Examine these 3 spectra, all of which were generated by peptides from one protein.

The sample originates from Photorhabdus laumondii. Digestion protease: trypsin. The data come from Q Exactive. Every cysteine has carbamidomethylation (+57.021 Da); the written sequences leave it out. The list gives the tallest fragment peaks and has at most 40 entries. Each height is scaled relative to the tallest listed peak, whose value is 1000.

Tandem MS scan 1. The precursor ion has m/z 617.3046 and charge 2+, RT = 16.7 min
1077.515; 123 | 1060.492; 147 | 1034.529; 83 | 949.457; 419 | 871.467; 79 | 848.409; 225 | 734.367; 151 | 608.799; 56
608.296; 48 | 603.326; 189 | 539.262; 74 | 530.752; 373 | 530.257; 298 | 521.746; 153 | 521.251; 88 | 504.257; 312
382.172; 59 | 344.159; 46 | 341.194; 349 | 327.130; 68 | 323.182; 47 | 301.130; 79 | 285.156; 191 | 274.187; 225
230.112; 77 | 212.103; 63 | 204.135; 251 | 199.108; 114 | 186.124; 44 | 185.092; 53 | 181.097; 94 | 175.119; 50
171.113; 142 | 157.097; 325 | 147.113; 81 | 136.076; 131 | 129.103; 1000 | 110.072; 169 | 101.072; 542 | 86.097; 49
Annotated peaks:
- a2, 129.103
- Imm-Q, 101.072
- y8, 949.457
- y9-NH3++, 530.752
- y3, 341.194
- b2, 157.097
- y4, 504.257
- y9-H2O++, 530.257
- y2, 204.135
- y7, 848.409
- b3, 285.156
- y5, 603.326
- Imm-H, 110.072
- y6, 734.367
- y9-NH3, 1060.492
- Imm-Y, 136.076
- y9, 1077.515
- y1, 147.113
- internal-YH, 301.130
- internal-QT, 230.112
- y9++, 539.262
- internal-QT-H2O, 212.103
- prec-NH3++, 608.799
- prec-H2O++, 608.296
- y3-H2O, 323.182
- internal-QTN, 344.159
- y2-H2O, 186.124
Top hit: GVQTNMVYHGK [firm, 99%]

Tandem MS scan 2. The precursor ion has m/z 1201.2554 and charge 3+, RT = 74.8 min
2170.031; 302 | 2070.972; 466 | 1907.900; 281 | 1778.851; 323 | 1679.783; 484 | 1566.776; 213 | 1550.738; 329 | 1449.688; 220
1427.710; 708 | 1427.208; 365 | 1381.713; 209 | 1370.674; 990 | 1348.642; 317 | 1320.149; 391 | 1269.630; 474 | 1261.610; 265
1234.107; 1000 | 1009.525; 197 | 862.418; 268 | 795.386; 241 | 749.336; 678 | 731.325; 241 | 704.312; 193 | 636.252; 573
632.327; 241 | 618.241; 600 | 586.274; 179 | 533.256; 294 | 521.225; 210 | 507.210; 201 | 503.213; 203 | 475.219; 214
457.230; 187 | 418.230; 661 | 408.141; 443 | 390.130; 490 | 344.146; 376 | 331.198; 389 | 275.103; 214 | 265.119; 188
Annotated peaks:
- y22++, 1234.107
- y25++, 1370.674
- y26++ isotope, 1427.710
- b6, 749.336
- y4, 418.230
- b5-H2O, 618.241
- b5, 636.252
- b3-H2O, 390.130
- y15, 1679.783
- y23++, 1269.630
- y18, 2070.972
- b3, 408.141
- y24++, 1320.149
- y3, 331.198
- internal-DLD, 344.146
- y26++, 1427.208
- y14, 1550.738
- y16, 1778.851
- y12, 1348.642
- y19, 2170.031
- y5, 533.256
- y17, 1907.900
- b7, 862.418
- y11, 1261.610
- y6, 632.327
- y7, 795.386
- b6-H2O, 731.325
- y13, 1449.688
- b2-H2O, 275.103
- b4, 521.225
- b4-H2O, 503.213
- internal-YDLD, 507.210
- y9, 1009.525
- a2, 265.119
- internal-DLDL, 457.230
Top hit: EYDLDLITTAPTVVYEVETTSHDTLYVDSPSK [firm, 99%]

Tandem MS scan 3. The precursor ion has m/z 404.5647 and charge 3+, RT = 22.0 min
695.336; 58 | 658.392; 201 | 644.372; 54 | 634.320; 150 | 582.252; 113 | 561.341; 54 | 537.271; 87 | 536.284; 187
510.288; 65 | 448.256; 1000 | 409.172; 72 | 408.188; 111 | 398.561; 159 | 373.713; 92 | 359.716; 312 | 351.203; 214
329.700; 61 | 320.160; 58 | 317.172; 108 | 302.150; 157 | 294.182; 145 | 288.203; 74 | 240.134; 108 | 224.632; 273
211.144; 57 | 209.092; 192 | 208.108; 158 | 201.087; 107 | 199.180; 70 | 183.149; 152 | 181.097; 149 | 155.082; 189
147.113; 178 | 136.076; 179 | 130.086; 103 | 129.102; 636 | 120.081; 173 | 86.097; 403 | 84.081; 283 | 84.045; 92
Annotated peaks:
- y4, 448.256
- y1-H2O, 129.102
- Imm-L/I, 86.097
- Imm-K-NH3, 84.081
- y4++, 224.632
- y3, 351.203
- y6, 658.392
- b2-NH3, 209.092
- internal-PG, 155.082
- b5-H2O, 536.284
- y1, 147.113
- Imm-F, 120.081
- prec-H2O+++, 398.561
- b2-H2O, 208.108
- internal-PGF, 302.150
- internal-PL-CO, 183.149
- b6-NH3, 634.320
- y2, 294.182
- b4-H2O, 408.188
- b6-H2O++, 317.172
- internal-AE, 201.087
- y1-NH3, 130.086
- Imm-E-H2O, 84.045
- b7-H2O++, 373.713
- b5-NH3, 537.271
- b4-NH3, 409.172
- y6++, 329.700
- internal-PL, 211.144
- y5, 561.341
Top hit: QPAEKPLPGFK [firm, 99%]

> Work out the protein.
Elongation factor 4 (lepA, Q7N1X3).

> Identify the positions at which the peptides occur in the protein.
QPAEKPLPGFK (279-289), EYDLDLITTAPTVVYEVETTSHDTLYVDSPSK (358-389), GVQTNMVYHGK (427-437).

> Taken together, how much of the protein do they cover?
Covered: 54 of 598 residues = 9%.